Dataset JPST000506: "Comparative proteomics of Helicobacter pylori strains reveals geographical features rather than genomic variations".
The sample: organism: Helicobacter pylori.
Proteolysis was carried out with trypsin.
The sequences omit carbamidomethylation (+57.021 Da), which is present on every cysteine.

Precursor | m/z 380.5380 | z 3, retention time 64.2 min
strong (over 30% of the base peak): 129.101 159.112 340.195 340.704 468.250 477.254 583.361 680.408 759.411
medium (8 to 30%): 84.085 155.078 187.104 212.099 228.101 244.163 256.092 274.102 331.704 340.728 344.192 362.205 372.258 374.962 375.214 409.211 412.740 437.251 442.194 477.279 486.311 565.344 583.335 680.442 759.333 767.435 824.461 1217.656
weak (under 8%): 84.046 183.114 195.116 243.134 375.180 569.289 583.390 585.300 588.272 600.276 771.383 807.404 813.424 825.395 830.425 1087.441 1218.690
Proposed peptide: SVEGSPPNKPK
Confidence: 99%
Formula: C49H82N14O17; Calculated monoisotopic mass: 1138.5982 Da; Precursor error: -5.3 ppm; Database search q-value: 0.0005; Neutral mass: 1138.592 Da
Peak annotations: y1-H2O = 129.101 | a2 = 159.112 | b2 = 187.104 | y2 = 244.163 | internal-EGS-H2O = 256.092 | internal-EGS = 274.102 | internal-PNK = 340.195 | y6^2+ = 340.704 | y3 = 372.258 | y7-H2O^2+ = 375.214 | y8^2+ = 412.740 | internal-PPNK = 437.251 | b5-H2O = 442.194 | y9-H2O^2+ = 468.250 | y9^2+ = 477.254 | y4 = 486.311 | y5 = 583.361 | y6 = 680.408 | y7 = 767.435 | y8 = 824.461